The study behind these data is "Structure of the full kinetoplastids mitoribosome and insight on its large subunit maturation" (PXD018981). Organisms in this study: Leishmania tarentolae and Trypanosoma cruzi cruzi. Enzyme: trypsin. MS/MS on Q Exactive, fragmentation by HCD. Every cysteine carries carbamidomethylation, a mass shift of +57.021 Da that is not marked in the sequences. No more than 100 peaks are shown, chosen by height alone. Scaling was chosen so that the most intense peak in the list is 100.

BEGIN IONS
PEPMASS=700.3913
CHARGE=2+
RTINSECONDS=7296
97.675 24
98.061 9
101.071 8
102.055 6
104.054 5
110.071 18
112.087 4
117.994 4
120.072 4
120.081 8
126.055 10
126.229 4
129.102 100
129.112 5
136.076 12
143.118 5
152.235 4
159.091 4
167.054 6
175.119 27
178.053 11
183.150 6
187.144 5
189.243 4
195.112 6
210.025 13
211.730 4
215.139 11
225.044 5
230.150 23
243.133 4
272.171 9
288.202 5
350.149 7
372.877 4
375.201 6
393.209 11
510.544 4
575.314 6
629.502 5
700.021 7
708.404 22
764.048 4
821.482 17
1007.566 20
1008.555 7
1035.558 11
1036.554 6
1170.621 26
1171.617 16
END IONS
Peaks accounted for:
175.119,y1 +R
288.202,y2 +L
708.404,y6
821.482,y7 +L
1007.566,y8 +W
1170.621,y9 +Y
230.150,b2 +TK
393.209,b3 +Y
375.201,b3-H2O
112.087,imm. R-NH3
129.112,imm. R
136.076,imm. Y
159.091,imm. W
1171.617,y9 isotope
Interpretation: TKYWLSGYILR
Confidence: 99%
Other candidates: none
PTMs: none
Chemical formula: C68H102N16O16
Monoisotopic mass: 1398.7660 Da
Precursor error: +1.5 ppm
Explained intensity: 36%